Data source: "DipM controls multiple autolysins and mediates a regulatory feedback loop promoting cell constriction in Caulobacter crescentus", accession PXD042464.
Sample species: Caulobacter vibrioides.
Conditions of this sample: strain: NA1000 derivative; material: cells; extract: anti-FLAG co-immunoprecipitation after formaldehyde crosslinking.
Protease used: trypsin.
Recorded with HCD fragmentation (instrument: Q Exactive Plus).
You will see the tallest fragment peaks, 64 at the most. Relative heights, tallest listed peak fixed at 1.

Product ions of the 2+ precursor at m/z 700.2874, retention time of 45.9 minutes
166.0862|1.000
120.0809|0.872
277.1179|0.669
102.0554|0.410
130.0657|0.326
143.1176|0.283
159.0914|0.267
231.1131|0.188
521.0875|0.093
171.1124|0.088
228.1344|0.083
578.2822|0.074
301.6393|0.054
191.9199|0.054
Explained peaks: 102.06 immonium E, 120.08 immonium F, 143.12 a2, 159.09 immonium W, 166.09 y1, 171.11 b2, 228.13 b3, 277.12 y2-H2O
Top candidate: AVGASSSDDWEEF
Match confidence: high
PTMs: none
Precursor mass error: +1.9 ppm
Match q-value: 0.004
Species: Caulobacter vibrioides
Order not shown by the fragments: A1-V2, A4-E12